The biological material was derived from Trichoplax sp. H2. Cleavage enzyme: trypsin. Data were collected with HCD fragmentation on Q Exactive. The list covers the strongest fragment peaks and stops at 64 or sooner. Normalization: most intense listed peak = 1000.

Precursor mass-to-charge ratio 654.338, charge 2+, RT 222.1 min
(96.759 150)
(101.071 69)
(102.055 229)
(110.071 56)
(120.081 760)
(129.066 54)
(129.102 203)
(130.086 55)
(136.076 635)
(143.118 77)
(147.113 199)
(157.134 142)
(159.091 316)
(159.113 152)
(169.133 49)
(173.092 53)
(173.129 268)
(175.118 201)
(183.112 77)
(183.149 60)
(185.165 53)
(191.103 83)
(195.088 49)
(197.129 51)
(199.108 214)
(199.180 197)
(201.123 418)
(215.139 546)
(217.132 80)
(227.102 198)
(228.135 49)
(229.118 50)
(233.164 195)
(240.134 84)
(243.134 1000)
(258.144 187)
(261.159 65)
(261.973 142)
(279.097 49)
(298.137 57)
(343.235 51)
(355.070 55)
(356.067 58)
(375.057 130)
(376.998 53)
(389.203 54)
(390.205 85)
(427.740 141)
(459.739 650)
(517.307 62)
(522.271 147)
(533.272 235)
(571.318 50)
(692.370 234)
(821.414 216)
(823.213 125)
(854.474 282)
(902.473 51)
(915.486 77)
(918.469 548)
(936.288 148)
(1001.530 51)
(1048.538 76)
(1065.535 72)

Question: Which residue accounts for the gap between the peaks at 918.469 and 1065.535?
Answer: The gap amounts to 147.066; the matching residue is phenylalanine (F) at residue mass 147.068.

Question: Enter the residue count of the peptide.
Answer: The peptide has 11 residues.

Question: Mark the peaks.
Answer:
- immonium E, 102.055
- immonium F, 120.081
- y1, 175.118
- internal-PE-CO, 199.108
- a2, 215.139
- internal-PE, 227.102
- internal-AVS-H2O, 240.134
- b2, 243.134
- internal-AVS, 258.144
- internal-PEA, 298.137
- b3, 390.205
- y8-CH4SO 2+, 427.740
- y8 2+, 459.739
- y4, 522.271
- y9 2+, 533.272
- y6, 692.370
- y7, 821.414
- y8-CH4SO, 854.474
- y8, 918.469
- y9, 1065.535

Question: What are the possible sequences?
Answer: LEFPEAVSM[Oxidation]LR
Confidence in the match: 0.99

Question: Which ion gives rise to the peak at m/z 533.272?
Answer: The annotation at m/z 533.272 is y9 2+, which stands for the last 9 residues (FPEAVSMLR), charge 2+.